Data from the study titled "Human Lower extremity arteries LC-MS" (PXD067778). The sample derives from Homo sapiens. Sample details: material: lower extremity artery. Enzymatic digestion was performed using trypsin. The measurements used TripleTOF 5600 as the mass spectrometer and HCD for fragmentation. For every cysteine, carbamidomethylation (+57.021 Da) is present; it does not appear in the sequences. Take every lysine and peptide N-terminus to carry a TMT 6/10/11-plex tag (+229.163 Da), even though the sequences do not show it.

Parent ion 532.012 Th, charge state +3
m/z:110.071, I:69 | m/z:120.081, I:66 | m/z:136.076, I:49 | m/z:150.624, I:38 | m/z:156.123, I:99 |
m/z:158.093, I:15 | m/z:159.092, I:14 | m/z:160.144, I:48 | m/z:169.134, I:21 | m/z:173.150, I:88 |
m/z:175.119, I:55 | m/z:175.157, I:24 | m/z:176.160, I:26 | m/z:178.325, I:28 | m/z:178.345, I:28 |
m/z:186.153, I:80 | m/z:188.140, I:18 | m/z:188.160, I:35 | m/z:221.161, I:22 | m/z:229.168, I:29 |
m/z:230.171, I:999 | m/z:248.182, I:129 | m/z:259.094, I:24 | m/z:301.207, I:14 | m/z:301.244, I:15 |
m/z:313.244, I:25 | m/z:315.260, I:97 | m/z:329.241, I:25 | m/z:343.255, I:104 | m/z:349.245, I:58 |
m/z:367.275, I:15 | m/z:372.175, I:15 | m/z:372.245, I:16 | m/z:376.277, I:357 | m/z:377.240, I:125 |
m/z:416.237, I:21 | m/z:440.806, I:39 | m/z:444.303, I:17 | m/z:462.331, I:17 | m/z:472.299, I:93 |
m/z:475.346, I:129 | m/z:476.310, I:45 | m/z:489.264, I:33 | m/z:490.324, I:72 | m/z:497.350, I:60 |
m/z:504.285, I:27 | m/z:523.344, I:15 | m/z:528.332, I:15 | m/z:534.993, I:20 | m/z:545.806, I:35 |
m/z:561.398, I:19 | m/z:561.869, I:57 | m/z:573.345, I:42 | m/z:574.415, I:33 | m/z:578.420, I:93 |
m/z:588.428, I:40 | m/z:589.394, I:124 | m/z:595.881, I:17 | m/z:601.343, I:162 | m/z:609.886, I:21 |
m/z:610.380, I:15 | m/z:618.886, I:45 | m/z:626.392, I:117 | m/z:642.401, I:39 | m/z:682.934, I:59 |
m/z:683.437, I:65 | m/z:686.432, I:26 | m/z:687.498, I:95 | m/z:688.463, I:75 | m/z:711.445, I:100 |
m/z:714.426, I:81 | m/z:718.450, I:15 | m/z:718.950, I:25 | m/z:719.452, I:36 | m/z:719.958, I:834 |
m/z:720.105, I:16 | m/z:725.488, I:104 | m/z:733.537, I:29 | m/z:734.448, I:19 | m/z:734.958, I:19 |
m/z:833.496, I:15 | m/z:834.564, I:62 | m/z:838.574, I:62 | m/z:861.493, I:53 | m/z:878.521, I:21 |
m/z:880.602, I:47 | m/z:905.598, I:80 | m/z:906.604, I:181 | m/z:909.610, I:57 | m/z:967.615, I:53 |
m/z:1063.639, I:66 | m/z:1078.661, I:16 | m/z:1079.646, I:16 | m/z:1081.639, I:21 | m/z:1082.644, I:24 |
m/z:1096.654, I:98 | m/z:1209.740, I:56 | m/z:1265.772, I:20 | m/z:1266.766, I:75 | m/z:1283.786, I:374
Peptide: IEEIFKK
Assignment confidence: high, 99%
Alternative assignments: none found
PTMs: only the fixed ones; Molecular formula: C67[13C]12H131N12[15N]3O18; Theoretical neutral mass: 1593.0110 Da; Share of listed intensity explained: 34%; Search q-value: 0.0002; Protein match: Creatine kinase M-type (CKM, P06732); Position in protein: 260-266; Order taken from the database: none
Matched peaks: 376.277 = y1 | 733.537 = y2 | 367.275 = y2(2+) | 880.602 = y3 | 440.806 = y3(2+) | 497.350 = y4(2+) | 561.869 = y5(2+) | 626.392 = y6(2+) | 343.255 = b1 | 472.299 = b2 | 601.343 = b3 | 714.426 = b4 | 861.493 = b5 | 609.886 = b6(2+) | 315.260 = a1 | 444.303 = a2 | 573.345 = a3 | 686.432 = a4 | 833.496 = a5 | 120.081 = imm F | 230.171 = intact tag